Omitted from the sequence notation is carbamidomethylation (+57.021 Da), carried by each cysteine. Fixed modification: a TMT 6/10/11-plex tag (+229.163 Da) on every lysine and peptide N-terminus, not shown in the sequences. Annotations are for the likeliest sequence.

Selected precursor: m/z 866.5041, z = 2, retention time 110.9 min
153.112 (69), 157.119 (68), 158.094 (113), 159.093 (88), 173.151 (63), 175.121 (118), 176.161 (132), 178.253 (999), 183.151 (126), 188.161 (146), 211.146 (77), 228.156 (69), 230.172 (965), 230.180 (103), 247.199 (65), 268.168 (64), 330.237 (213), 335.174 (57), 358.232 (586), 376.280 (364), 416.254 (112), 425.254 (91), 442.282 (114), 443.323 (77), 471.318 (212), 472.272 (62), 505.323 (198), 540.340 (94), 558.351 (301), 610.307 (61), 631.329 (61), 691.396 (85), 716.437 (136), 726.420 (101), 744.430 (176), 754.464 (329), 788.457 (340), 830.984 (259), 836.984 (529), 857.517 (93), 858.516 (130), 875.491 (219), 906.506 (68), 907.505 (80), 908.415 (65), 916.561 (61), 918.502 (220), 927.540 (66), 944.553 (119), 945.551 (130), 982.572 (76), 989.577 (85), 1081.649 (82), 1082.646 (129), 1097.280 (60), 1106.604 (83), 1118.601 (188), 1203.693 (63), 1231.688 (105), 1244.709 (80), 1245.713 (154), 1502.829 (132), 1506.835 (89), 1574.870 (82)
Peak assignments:
376.280 → y1 +K
505.323 → y2 +E
788.457 → y4 +PW
875.491 → y5 +S
358.232 → b1 +Q
471.318 → b2 +L
558.351 → b3 +S
744.430 → b4 +W
857.517 → b5 +L
944.553 → b6 +S
540.340 → b3-18
726.420 → b4-18
330.237 → a1
443.323 → a2
716.437 → a4
916.561 → a6
159.093 → Imm-W
230.172 → whole tag
945.551 → b6+i
Interpretation: QLSWLSPWEK
Certainty: 0.99
Modifications: only the fixed ones | Formula: C77[13C]8H128N16[15N]2O20 | Precursor mass error: +10.1 ppm | Backbone bonds with an ion: 8 of 9 | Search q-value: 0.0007 | From protein: Acetyl-coenzyme A synthetase (acsA, B8FTY5) | Protein positions: 49-58 | Neutral mass: 1730.994 Da | Residues the ladder does not order: P7-W8

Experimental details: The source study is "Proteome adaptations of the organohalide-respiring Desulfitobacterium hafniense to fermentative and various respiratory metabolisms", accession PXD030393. The material is from Desulfitobacterium hafniense DCB-2. Sample details: strain: DCB-2; material: cells; extract: OFF-Gel peptide fraction; fraction: 07. Enzyme: trypsin. Measured on Orbitrap Fusion Lumos (HCD).